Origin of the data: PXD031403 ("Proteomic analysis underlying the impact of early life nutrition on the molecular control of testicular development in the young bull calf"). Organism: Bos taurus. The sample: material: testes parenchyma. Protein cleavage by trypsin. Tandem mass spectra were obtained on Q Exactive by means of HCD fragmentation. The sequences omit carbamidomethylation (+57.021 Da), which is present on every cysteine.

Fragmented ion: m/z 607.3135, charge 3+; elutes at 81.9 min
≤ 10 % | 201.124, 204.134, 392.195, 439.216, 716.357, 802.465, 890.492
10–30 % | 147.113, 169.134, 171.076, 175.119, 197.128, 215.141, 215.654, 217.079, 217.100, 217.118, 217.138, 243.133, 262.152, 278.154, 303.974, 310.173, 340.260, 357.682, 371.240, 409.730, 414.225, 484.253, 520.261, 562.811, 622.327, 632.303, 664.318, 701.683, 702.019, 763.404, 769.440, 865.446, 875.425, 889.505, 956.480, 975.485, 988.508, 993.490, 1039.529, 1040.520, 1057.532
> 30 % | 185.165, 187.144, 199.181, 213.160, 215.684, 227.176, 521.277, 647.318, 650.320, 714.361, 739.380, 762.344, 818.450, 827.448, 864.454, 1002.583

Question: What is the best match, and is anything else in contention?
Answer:
#1 TIRPMDIETIEGSVMK (confidence 0.99)

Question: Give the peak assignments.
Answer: 147.113: y1 | 278.154: y2 | 521.277: y5 | 650.320: y6 | 763.404: y7 | 864.454: y8 | 993.490: y9 | 215.141: b2 | 371.240: b3 | 714.361: b6 | 357.682: b6^2 | 827.448: b7 | 414.225: b7^2 | 956.480: b8 | 1057.532: b9 | 632.303: y6-H2O | 975.485: y9-H2O | 716.357: y13-H2O^2 | 197.128: b2-H2O | 1039.529: b9-H2O | 1040.520: b9-NH3 | 520.261: b9-H2O^2 | 187.144: a2 | 243.133: int(IE)

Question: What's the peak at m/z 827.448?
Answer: m/z 827.448: b7, the first 7 residues (TIRPMDI), charge 1+.